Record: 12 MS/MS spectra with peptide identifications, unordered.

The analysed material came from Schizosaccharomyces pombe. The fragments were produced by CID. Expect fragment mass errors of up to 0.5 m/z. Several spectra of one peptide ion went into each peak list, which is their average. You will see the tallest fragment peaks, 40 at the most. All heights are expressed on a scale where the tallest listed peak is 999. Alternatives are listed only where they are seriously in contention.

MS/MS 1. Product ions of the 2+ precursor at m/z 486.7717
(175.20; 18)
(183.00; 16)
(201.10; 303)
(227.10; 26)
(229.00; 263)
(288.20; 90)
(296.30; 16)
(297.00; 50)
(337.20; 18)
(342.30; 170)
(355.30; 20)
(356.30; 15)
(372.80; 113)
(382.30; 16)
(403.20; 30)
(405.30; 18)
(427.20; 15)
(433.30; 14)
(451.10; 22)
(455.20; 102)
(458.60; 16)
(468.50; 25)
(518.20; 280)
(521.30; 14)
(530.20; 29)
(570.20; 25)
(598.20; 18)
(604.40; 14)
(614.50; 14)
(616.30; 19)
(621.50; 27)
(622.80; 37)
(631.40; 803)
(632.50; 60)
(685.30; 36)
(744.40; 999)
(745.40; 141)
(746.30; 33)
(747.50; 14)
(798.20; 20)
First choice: DIIIDDIR
Confidence: very strong
Assigned peaks:
m/z 744.40: y6
m/z 631.40: y5
m/z 201.10: a2
m/z 518.20: y4
m/z 229.00: b2
m/z 342.30: b3
m/z 745.40: y6 isotope
m/z 372.80: y6^2
m/z 455.20: b4
m/z 288.20: y2
m/z 632.50: y5 isotope
m/z 685.30: b6
m/z 403.20: y3
m/z 570.20: b5

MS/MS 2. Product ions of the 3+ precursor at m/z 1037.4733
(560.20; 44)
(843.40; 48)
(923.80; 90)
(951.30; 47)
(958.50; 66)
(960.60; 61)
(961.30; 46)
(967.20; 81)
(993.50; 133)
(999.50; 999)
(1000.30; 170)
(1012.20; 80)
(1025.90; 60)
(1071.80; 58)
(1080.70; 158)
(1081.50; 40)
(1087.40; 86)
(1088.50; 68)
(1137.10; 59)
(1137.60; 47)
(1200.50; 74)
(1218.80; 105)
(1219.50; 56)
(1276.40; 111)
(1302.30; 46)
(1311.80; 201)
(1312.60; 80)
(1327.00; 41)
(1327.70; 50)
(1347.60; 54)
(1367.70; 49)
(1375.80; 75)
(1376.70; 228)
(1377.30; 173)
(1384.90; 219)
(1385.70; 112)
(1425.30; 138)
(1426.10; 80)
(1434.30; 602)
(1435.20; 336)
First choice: DPEFADYLHTWEGTTFIEDESHFVPK
Confidence: very strong
Assigned peaks:
m/z 999.50: y25^3
m/z 1434.30: b24^2
m/z 1384.90: b23^2
m/z 1311.80: y22^2
m/z 1080.70: y18^2
m/z 1425.30: b24-H2O^2
m/z 993.50: y25-H2O^3 or y25-NH3^3
m/z 1276.40: y21^2
m/z 1218.80: y20^2
m/z 923.80: b23^3 or y23^3
m/z 1087.40: y9
m/z 967.20: y24^3
m/z 1012.20: y17^2
m/z 1200.50: y10
m/z 958.50: y8
m/z 1137.10: y19^2
m/z 843.40: y7
m/z 951.30: b8
m/z 560.20: b5

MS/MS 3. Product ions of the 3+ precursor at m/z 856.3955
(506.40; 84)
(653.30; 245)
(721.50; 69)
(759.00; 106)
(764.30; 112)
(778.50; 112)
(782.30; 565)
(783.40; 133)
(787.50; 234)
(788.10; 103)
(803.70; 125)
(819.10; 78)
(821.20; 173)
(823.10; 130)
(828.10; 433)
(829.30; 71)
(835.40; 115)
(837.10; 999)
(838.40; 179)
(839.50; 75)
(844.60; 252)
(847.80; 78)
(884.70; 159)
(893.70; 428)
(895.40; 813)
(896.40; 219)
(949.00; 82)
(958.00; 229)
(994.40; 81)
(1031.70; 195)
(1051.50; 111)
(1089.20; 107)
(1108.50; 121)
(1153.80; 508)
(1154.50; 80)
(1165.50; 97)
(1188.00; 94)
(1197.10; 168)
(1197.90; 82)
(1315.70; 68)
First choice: FITEHPEGYVAASGGGVIEM[Oxidation]DESR
Confidence: very strong
Assigned peaks:
m/z 837.10: b17^2
m/z 895.40: y7
m/z 782.30: y6
m/z 828.10: b17-H2O^2
m/z 893.70: b18^2
m/z 653.30: y5
m/z 787.50: b16^2
m/z 958.00: b19^2
m/z 896.40: y7 isotope
m/z 1031.70: b20^2
m/z 1197.10: b23^2
m/z 884.70: b18-H2O^2
m/z 783.40: y6 isotope
m/z 1108.50: y10
m/z 778.50: b16-H2O^2
m/z 764.30: y6-H2O
m/z 1051.50: y9
m/z 1089.20: b21^2
m/z 759.00: b15^2
m/z 1165.50: y11
m/z 1188.00: b23-H2O^2
m/z 949.00: b19-H2O^2
m/z 994.40: y8
m/z 1154.50: y22^2
m/z 721.50: b14-H2O^2
m/z 1315.70: b12

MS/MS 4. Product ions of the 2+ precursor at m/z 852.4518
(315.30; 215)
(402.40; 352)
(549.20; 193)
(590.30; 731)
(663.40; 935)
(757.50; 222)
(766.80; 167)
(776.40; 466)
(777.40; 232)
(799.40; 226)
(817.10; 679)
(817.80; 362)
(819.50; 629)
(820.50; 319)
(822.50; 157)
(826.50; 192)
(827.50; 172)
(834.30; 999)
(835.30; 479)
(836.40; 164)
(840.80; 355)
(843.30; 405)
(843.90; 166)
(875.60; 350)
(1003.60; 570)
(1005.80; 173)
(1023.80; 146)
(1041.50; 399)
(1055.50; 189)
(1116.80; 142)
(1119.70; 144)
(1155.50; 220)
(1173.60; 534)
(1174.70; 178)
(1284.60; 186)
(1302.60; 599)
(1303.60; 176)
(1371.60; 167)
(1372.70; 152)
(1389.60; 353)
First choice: ATTQEGLQVLNFSPAK
Confidence: very strong
Assigned peaks:
m/z 663.40: y6
m/z 817.10: y15^2
m/z 1302.60: y12 or b12
m/z 1003.60: y9
m/z 1173.60: y11
m/z 776.40: y7
m/z 843.30: precursor-H2O^2
m/z 1041.50: b10
m/z 1389.60: b13
m/z 402.40: y4 or b4
m/z 875.60: y8
m/z 777.40: y7 isotope
m/z 757.50: y14-H2O^2
m/z 1155.50: b11
m/z 315.30: y3
m/z 549.20: y5
m/z 1284.60: b12-H2O or y12-H2O
m/z 1174.70: y11 isotope
m/z 1371.60: b13-H2O
m/z 766.80: y14^2
m/z 1116.80: y10

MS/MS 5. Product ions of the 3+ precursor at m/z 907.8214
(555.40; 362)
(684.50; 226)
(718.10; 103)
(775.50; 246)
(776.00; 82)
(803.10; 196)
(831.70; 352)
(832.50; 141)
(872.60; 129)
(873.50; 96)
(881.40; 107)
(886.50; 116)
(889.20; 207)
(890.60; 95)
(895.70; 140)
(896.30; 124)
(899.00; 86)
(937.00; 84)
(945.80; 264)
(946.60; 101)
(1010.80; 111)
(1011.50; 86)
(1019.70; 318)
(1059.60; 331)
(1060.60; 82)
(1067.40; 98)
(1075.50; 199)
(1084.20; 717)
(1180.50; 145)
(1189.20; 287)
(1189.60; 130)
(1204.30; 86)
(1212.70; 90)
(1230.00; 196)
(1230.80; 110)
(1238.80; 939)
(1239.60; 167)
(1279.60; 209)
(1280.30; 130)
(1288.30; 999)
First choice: AILPPHVYESLDVDINNFEPIVVK
Confidence: strong
Assigned peaks:
m/z 1288.30: b23^2
m/z 1238.80: b22^2
m/z 1084.20: b19^2
m/z 555.40: y5
m/z 831.70: y7
m/z 1059.60: y9
m/z 1019.70: b18^2
m/z 1189.20: b21^2
m/z 775.50: b14^2
m/z 684.50: y6
m/z 889.20: b16^2
m/z 1010.80: b18-H2O^2
m/z 718.10: b13^2
m/z 1212.70: y21^2
m/z 937.00: b17-H2O^2
m/z 1060.60: y9 isotope

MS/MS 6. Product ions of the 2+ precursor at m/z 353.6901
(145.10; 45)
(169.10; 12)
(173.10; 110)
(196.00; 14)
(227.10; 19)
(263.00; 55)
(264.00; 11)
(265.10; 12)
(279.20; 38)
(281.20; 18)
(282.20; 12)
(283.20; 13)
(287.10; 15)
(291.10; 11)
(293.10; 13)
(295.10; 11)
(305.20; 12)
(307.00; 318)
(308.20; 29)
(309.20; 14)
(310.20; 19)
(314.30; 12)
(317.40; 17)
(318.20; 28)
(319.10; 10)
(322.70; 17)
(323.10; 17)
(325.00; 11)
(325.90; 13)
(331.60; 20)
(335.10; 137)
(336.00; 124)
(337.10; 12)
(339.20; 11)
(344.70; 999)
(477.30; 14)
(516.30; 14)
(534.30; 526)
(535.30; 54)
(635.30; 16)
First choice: ATGGTATK
Confidence: very strong
Assigned peaks:
m/z 344.70: precursor-H2O^2
m/z 534.30: y6
m/z 173.10: b2
m/z 535.30: y6 isotope
m/z 145.10: a2
m/z 318.20: y7^2

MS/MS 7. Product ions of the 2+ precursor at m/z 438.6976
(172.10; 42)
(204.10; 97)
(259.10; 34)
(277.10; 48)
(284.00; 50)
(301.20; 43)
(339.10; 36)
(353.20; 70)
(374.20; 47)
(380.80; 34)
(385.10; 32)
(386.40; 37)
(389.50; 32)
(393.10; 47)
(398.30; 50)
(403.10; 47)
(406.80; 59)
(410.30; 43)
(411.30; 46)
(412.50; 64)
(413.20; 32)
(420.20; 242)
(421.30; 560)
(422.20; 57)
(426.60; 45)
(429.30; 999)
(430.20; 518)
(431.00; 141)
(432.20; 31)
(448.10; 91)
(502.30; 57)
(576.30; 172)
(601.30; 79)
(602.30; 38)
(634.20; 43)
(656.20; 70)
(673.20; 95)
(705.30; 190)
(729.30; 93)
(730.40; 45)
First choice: GNEM[Oxidation]PQGK
Confidence: very strong
Assigned peaks:
m/z 429.30: y4
m/z 420.20: a4
m/z 705.30: y6
m/z 576.30: y5
m/z 204.10: y2
m/z 673.20: b6
m/z 448.10: b4
m/z 353.20: y6^2
m/z 656.20: b6-NH3
m/z 284.00: b3-NH3
m/z 410.30: y7^2
m/z 301.20: b3
m/z 172.10: b2

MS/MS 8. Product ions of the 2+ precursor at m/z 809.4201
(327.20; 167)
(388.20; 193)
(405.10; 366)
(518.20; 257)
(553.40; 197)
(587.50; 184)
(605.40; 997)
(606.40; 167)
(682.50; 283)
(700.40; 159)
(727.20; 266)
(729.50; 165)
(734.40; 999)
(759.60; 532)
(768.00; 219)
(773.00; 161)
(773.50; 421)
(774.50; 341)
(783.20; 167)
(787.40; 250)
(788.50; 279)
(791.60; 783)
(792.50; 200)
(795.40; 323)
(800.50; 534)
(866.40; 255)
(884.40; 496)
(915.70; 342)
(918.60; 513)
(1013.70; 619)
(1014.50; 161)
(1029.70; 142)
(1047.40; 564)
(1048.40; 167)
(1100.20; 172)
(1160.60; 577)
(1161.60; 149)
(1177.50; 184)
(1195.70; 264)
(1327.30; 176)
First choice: ESQILEIAESLNSGK
Confidence: very strong
Assigned peaks:
m/z 734.40: y7
m/z 605.40: y6
m/z 1013.70: b9
m/z 1160.60: y11
m/z 1047.40: y10
m/z 800.50: precursor-H2O^2
m/z 918.60: y9
m/z 884.40: b8
m/z 405.10: y4
m/z 795.40: b7-H2O
m/z 682.50: b6-H2O
m/z 788.50: y8-NH3
m/z 1195.70: b11-H2O
m/z 518.20: y5
m/z 866.40: b8-H2O
m/z 787.40: y8-H2O
m/z 553.40: b5-H2O
m/z 388.20: y4-NH3
m/z 327.20: b3-H2O
m/z 1048.40: y10 isotope
m/z 606.40: y6 isotope
m/z 700.40: b6
m/z 1161.60: y11 isotope

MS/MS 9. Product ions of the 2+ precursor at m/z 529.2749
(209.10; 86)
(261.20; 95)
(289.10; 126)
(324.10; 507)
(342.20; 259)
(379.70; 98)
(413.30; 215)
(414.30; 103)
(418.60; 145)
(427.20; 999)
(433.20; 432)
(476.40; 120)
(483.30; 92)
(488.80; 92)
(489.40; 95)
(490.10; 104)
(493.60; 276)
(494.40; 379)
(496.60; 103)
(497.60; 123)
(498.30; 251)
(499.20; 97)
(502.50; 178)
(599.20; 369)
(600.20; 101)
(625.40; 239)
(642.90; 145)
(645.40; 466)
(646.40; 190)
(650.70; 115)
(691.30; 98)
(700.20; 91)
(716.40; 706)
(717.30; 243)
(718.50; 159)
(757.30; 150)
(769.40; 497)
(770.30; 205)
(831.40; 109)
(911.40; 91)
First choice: GFHALVGNDK
Confidence: very strong
Assigned peaks:
m/z 427.20: y8^2
m/z 716.40: y7
m/z 324.10: b3-H2O
m/z 645.40: y6
m/z 433.20: y4
m/z 342.20: b3
m/z 498.30: a5
m/z 717.30: y7 isotope
m/z 625.40: b6
m/z 413.30: b4
m/z 646.40: y6 isotope
m/z 911.40: b9

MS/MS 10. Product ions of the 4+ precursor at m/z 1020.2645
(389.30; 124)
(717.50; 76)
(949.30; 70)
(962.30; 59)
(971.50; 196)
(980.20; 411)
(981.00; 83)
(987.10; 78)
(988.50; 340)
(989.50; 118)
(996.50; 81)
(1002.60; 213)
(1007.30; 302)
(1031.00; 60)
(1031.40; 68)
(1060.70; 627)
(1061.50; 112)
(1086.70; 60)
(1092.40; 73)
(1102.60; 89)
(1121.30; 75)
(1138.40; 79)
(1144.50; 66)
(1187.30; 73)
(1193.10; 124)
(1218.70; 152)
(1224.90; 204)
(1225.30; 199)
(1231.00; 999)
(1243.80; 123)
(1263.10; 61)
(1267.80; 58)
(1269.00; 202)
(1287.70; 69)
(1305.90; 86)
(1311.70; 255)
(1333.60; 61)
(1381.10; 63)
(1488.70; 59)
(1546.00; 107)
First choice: FIQSDKPFADAIIQTQSTKPPTASSTTNNPSSSQINQK
Confidence: strong
Assigned peaks:
m/z 1231.00: y35^3 or b35^3
m/z 1060.70: b19^2
m/z 980.20: y19^2
m/z 988.50: y9
m/z 1224.90: y35-H2O^3 or b35-H2O^3
m/z 1269.00: b36^3
m/z 1193.10: b34^3 or y23-H2O^2
m/z 389.30: y3 or b3
m/z 1243.80: b23^2 or y24-H2O^2
m/z 989.50: y9 isotope
m/z 1546.00: b29^2
m/z 1102.60: y10
m/z 996.50: b18^2
m/z 1138.40: y22^2
m/z 717.50: y6
m/z 1092.40: b31^3
m/z 1333.60: b12
m/z 1031.00: b29^3

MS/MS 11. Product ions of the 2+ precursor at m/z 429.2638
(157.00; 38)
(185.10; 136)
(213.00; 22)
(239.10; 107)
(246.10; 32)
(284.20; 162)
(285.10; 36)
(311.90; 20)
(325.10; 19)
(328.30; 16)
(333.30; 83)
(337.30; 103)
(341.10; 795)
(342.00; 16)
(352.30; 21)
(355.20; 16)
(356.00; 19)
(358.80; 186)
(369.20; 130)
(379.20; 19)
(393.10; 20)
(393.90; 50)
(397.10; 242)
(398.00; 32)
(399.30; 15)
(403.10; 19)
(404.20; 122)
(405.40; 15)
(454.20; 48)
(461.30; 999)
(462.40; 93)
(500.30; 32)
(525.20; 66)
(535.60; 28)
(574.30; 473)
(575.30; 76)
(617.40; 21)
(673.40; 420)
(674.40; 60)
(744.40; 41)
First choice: IAVLGASAR
Confidence: very strong
Assigned peaks:
m/z 461.30: y5
m/z 574.30: y6
m/z 673.40: y7
m/z 284.20: b3
m/z 185.10: b2
m/z 369.20: a4
m/z 404.20: y4
m/z 337.30: y7^2
m/z 462.40: y5 isotope
m/z 333.30: y3
m/z 575.30: y6 isotope
m/z 525.20: b6
m/z 674.40: y7 isotope
m/z 454.20: b5
m/z 744.40: y8
m/z 246.10: y2
m/z 379.20: b4-H2O
m/z 405.40: y4 isotope

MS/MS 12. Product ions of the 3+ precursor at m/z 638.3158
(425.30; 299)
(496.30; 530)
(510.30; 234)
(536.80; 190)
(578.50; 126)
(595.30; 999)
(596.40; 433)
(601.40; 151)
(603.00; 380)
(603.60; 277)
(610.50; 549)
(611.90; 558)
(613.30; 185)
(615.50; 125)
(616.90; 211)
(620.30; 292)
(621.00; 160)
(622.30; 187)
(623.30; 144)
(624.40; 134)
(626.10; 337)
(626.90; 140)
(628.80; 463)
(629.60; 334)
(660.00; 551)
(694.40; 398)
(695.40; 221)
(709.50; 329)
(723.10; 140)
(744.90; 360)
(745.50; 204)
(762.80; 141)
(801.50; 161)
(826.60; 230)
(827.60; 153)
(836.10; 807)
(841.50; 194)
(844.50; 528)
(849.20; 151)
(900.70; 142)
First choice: IEFSHISEEFVVAYDK
Confidence: very strong
Assigned peaks:
m/z 595.30: y5
m/z 836.10: y14^2
m/z 660.00: b11^2
m/z 610.50: b10^2
m/z 496.30: y4
m/z 596.40: y5 isotope
m/z 694.40: y6
m/z 744.90: b13^2
m/z 709.50: b12^2
m/z 425.30: y3
m/z 826.60: b14^2
m/z 695.40: y6 isotope
m/z 841.50: y7
m/z 536.80: b9^2
m/z 900.70: y15^2